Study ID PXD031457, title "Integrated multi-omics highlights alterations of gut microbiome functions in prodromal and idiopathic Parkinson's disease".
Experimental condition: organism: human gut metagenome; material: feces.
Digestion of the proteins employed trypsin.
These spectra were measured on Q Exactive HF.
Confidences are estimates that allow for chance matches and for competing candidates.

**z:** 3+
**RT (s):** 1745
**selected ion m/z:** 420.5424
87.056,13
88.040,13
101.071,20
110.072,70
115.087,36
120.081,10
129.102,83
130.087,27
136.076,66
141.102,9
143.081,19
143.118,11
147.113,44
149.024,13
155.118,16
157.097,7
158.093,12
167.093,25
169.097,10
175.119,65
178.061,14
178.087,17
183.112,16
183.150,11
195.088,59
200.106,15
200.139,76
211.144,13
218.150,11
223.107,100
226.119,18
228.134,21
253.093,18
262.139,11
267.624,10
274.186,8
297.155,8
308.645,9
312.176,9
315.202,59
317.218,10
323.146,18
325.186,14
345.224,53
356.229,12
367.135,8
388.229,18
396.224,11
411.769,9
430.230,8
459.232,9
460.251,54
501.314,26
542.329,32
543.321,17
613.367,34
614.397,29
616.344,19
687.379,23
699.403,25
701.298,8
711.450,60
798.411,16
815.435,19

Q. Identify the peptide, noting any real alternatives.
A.
* SYGHQAGVDAVR (almost certain)

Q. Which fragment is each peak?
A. y1 = 175.119, y2 = 274.186, y3 = 345.224, y4 = 460.251, y6 = 616.344, y7 = 687.379, y8 = 815.435, b7 = 701.298, y1-NH3 = 158.093, y8-NH3 = 798.411, a2 = 223.107, int(AGV) = 228.134, int(GHQ) = 323.146, Imm-D = 88.040, Imm-Q = 101.071, Imm-H = 110.072, Imm-Y = 136.076

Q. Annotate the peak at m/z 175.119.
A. m/z 175.119 is identified as y1, representing the last residue (R), charge 1+.

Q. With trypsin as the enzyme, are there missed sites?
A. Zero missed sites.

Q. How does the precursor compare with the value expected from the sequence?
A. The calculated m/z is 420.5424, so the error is -0.1 ppm.

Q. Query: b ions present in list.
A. b7.